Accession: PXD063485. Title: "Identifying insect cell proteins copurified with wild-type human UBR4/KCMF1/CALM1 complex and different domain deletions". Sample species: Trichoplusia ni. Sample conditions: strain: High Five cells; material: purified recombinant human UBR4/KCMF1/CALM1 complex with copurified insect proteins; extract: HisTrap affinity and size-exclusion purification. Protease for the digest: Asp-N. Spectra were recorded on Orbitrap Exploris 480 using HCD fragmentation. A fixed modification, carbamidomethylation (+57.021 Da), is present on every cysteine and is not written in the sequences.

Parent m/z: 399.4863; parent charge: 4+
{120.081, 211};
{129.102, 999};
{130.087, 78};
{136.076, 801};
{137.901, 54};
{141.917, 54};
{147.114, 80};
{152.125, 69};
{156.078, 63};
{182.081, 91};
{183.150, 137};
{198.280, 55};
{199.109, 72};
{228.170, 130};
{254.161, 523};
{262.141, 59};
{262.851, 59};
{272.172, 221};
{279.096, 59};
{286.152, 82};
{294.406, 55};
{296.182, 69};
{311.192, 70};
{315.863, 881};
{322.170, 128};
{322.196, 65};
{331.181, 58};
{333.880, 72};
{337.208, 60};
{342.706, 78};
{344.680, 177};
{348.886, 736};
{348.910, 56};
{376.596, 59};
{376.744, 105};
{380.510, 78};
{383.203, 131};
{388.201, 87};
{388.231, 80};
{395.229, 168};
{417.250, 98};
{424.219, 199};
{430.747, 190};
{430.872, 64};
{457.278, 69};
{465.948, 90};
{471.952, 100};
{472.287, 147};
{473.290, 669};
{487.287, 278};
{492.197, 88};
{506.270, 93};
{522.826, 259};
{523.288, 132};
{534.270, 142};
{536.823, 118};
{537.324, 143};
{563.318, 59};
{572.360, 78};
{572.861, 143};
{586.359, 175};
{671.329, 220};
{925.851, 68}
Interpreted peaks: 182.081 = y_1 +Y, 424.219 = y_3 +KN, 523.288 = y_4 +V, 331.181 = b_6^2, 395.229 = b_7^2 +K, 430.747 = b_8^2 +A, 487.287 = b_9^2 +I, 536.823 = b_10^2 +V, 586.359 = b_11^2 +V, 471.952 = b_13^3 +KN, 279.096 = y_2-NH3, 537.324 = y_9-NH3^2, 136.076 = imm(Y), 472.287 = b_13^3 13C
Candidates: {"GRYAGRKAIVVKNY": 0.99}
Precursor mass error: +3.6 ppm; Intensity explained: 25%; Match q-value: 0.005; From protein: 60S ribosomal protein L27 (LOC113502118, A0A7E5WF28); Position in protein: 16-29; Species: Trichoplusia ni; Precursor neutral mass: 1593.916 Da; Residues the ladder does not order: G1-R6, K12-N13